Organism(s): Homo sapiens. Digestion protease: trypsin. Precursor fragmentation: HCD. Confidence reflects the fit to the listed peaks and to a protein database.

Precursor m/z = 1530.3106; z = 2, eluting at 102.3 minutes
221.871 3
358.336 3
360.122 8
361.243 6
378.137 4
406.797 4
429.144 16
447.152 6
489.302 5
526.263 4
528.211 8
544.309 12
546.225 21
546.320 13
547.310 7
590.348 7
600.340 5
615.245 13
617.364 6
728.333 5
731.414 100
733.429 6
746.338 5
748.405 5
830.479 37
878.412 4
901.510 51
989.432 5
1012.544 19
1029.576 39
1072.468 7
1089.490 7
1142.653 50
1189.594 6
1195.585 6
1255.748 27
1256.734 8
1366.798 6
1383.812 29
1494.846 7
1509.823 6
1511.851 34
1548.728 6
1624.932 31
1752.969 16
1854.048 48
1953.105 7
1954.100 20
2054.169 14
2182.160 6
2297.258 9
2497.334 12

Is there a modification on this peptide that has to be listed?
Yes. To be listed: oxidation on M3.

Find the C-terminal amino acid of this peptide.
It is lysine (K).

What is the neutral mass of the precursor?
In daltons, 3058.607, from (m/z − 1.00728) × 2.

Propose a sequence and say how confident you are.
ETM[Oxidation]SVSLNQTVTQLQQLLQAVNQQLTK
Confidence: 99%

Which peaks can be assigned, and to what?
731.414  y6
901.510  y8
1142.653  y10
1854.048  y16
1029.576  y9
830.479  y7
1511.851  y13
1624.932  y14
1383.812  y12
1255.748  y11
546.225  b5-H2O
1012.544  y9-NH3
1752.969  y15
2054.169  y18
360.122  b3-H2O
1494.846  y13-NH3
1953.105  y17
1089.490  b10-H2O
1548.728  b14
617.364  y5
447.152  b4-H2O
361.243  y3
989.432  b9-NH3
746.338  b7-H2O
600.340  y5-NH3
489.302  y4
378.137  b3

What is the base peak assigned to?
Ion y6 is the peak at m/z 731.414: the last 6 residues (NQQLTK), charge 1+.